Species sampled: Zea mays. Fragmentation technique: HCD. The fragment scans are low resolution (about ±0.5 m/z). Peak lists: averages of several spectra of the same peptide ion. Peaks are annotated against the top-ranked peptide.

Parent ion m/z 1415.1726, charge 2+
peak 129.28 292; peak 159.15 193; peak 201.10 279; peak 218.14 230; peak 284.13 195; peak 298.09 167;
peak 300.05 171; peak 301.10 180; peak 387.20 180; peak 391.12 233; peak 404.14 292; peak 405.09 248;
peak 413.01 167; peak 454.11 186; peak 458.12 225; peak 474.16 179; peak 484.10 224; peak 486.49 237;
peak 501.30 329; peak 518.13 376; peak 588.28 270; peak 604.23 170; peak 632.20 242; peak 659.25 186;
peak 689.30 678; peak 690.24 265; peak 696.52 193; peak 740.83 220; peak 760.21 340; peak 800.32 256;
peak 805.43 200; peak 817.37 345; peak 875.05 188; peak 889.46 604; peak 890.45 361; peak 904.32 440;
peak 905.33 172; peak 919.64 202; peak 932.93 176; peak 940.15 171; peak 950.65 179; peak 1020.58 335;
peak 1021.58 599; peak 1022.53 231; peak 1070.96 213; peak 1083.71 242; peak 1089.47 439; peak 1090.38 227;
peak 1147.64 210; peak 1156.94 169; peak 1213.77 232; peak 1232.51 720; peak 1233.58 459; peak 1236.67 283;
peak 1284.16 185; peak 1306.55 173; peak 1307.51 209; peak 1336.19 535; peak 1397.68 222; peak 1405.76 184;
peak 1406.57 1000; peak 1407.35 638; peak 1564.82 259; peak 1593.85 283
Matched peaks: y(2)-17 (201.10) | y(2) (218.14) | y(3)-17 (387.20) | a(4) (391.12) | y(3) (404.14) | b(5)-18 (458.12) | y(4) (518.13) | b(6) (604.23) | y(5) (632.20) | y(6) (689.30) | y(6) M+1 (690.24) | y(7) (760.21) | y(8)-17 (800.32) | y(8) (817.37) | y(9) (904.32) | y(9) M+1 (905.33) | b(9) (1020.58) | b(20)^2 (1070.96) | y(11) (1089.47) | y(11) M+1 (1090.38) | b(23)^2 (1213.77) | b(11) (1232.51) | b(11) M+1 (1233.58) | y(12) (1236.67) | b(24)^2 (1306.55) | y(24)^2 (1336.19) | p-18^2 (1406.57) | b(14) (1593.85)
Peptide call: TGPYGQIFRPDN(+0.98)FVFGQSGAGNNWAK
ID confidence: 65%
Runners-up: TGPYGQ(+0.98)IFRPDNFVFGQSGAGNNWAK - 30%
The fragments leave the site open.